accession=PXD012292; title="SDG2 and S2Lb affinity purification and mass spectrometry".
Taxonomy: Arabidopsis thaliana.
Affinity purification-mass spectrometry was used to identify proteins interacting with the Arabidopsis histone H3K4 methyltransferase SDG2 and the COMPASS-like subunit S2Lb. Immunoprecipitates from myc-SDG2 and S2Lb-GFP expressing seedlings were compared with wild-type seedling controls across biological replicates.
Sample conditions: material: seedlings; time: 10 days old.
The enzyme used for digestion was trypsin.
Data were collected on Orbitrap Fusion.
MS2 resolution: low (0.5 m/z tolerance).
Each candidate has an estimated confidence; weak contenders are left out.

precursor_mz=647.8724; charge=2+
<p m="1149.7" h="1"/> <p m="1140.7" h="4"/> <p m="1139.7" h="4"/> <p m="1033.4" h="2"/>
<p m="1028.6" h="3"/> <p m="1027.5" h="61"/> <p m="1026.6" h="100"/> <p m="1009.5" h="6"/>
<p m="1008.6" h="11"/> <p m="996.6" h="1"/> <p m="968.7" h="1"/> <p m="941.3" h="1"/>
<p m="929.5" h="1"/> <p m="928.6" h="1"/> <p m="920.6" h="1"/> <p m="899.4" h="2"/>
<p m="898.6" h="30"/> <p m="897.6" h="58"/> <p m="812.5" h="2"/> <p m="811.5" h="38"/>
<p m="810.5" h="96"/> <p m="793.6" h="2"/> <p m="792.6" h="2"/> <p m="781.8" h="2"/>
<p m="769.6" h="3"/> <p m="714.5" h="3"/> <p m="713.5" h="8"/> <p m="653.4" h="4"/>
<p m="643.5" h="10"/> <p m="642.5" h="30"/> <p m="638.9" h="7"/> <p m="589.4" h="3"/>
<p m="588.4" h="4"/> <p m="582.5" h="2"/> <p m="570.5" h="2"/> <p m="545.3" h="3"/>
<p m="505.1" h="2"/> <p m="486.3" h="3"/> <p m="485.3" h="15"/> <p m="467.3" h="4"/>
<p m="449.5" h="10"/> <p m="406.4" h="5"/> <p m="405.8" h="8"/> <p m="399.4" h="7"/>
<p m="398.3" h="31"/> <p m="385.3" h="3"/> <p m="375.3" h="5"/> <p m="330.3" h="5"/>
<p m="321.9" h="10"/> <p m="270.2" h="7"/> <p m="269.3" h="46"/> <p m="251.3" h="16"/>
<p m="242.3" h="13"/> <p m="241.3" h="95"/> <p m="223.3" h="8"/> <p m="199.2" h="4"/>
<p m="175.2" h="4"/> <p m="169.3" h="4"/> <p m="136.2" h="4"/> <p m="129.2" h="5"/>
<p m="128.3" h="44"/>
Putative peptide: (ac)-LIESPAPGIISR (0.80) / another sequence or form (0.20)
Neutral mass: 1293.730 Da
Fragment assignments: 175.2 y1 | 375.3 y3 | 642.5 y6 | 321.9 y6 2+ | 713.5 y7 | 810.5 y8 | 405.8 y8 2+ | 897.6 y9 | 449.5 y9 2+ | 1026.6 y10 | 1139.7 y11 | 570.5 y11 2+ | 269.3 b2 | 398.3 b3 | 485.3 b4 | 582.5 b5 | 653.4 b6 | 920.6 b9 | 792.6 y8-H2O | 1008.6 y10-H2O | 251.3 b2-H2O | 467.3 b4-H2O | 128.3 a1 | 241.3 a2 | 638.9 p-H2O 2+ | 399.4 b3 isotope | 486.3 b4 isotope | 643.5 y6 isotope | 714.5 y7 isotope | 811.5 y8 isotope | 898.6 y9 isotope | 1027.5 y10 isotope